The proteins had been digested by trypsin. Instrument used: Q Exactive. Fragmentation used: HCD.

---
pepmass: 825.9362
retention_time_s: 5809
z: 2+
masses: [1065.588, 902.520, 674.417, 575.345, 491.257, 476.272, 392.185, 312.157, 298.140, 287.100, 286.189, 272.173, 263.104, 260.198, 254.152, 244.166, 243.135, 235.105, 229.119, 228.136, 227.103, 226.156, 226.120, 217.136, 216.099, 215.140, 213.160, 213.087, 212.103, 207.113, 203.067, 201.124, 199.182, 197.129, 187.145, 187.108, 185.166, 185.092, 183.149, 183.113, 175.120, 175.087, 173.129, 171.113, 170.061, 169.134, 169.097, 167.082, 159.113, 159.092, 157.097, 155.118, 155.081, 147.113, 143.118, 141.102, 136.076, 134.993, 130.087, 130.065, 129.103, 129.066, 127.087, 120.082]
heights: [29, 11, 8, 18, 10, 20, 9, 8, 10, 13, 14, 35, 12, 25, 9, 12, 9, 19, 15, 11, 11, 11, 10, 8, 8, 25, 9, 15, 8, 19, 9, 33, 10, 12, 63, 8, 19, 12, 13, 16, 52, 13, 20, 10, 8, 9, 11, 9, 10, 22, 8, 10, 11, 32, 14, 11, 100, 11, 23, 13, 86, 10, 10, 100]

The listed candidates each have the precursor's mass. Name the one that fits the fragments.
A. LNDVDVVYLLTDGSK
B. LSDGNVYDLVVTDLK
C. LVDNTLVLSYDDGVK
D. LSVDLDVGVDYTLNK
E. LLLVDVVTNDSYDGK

Answer: B
b and y ions with a match: 2 for A, 8 for B, 3 for C, 2 for D and 1 for E.

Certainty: almost certain
Assigned peaks:
147.113: y1
260.198: y2
476.272: y4
575.345: y5
674.417: y6
902.520: y8
1065.588: y9
201.124: b2
129.103: y1-H2O
130.087: y1-NH3
183.113: b2-H2O
298.140: b3-H2O
173.129: a2
287.100: int DGN
392.185: int YDL
136.076: Y immonium